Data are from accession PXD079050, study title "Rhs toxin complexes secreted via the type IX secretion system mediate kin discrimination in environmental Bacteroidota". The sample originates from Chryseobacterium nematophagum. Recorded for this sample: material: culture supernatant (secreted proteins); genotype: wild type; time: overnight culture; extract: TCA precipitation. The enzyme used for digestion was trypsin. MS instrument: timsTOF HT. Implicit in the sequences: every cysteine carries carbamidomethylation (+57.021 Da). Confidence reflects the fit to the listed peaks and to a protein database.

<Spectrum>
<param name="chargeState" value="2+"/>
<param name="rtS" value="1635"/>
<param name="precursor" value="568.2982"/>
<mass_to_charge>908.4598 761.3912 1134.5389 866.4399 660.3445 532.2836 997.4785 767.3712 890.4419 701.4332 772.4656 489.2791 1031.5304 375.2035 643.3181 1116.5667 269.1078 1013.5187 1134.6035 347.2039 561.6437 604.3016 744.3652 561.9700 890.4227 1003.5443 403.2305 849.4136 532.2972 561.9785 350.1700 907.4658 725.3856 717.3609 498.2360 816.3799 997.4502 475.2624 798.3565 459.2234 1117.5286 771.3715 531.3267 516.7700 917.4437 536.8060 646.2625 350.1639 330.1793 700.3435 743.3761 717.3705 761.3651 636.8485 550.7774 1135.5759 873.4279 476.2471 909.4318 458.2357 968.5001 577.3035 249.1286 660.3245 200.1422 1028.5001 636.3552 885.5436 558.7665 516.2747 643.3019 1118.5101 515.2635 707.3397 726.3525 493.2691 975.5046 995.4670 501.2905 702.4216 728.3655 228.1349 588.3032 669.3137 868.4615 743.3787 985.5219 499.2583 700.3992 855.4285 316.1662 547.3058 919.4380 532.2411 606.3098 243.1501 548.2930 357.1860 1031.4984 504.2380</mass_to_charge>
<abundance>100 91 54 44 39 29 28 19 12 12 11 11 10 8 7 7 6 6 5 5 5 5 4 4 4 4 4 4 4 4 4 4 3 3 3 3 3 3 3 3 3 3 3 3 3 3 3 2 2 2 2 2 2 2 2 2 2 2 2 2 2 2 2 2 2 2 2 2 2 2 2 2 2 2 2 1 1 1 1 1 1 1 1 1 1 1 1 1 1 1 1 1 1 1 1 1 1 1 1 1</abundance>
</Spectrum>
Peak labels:
  347.2039 y3
  475.2624 y4
  532.2836 y5
  660.3445 y6
  761.3912 y7
  908.4598 y8
  228.1349 b2
  375.2035 b3
  476.2471 b4
  330.1793 y3-NH3
  743.3787 y7-H2O
  744.3652 y7-NH3
  890.4419 y8-H2O
  458.2357 b4-H2O
  459.2234 b4-NH3
  643.3181 b6-H2O
  771.3715 b7-H2O
  200.1422 a2
Assignment: NLFTQGQATR
Confidence in the match: 0.99
Other possibilities: none in contention
Mods: none
Molecular formula: C48H78N16O16
Monoisotopic mass: 1134.5782 Da
Precursor error: +3.2 ppm
Share of listed intensity explained: 46%
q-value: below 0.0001
Precursor neutral mass: 1134.582 Da
Residues whose order the peaks leave open: N1-L2, A8-R10